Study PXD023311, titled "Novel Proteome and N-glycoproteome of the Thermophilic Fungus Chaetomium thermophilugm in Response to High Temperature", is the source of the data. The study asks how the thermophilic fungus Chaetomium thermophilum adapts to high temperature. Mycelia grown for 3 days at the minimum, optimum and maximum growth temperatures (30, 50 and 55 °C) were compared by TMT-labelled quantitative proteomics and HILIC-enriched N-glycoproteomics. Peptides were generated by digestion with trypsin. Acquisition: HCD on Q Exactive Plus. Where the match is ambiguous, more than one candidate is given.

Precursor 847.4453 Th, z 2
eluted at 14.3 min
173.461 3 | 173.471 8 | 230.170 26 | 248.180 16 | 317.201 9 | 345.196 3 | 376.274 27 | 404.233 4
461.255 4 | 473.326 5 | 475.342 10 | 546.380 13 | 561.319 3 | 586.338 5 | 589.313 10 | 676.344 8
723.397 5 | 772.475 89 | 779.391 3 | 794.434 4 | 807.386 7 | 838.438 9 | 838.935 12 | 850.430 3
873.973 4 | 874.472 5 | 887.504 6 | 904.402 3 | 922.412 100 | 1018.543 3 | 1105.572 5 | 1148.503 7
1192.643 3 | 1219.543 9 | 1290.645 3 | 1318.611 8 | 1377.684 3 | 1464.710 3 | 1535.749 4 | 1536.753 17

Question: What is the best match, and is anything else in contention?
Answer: [TMT6plex]-SSGQSMDPEAVK[TMT6plex]
Match confidence: very high

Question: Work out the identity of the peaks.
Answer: 230.170 whole tag, 317.201 b1, 376.274 y1, 404.233 b2, 461.255 b3, 475.342 y2, 546.380 y3, 561.319 a4, 589.313 b4, 676.344 b5, 772.475 y5, 779.391 a6, 807.386 b6, 838.438 precursor-H2O++, 838.935 precursor-NH3++, 887.504 y6, 904.402 b7-H2O, 922.412 b7, 1018.543 y7, 1105.572 y8, 1148.503 b9, 1219.543 b10, 1290.645 y10, 1318.611 b11, 1377.684 y11

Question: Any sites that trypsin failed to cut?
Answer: No missed cleavages.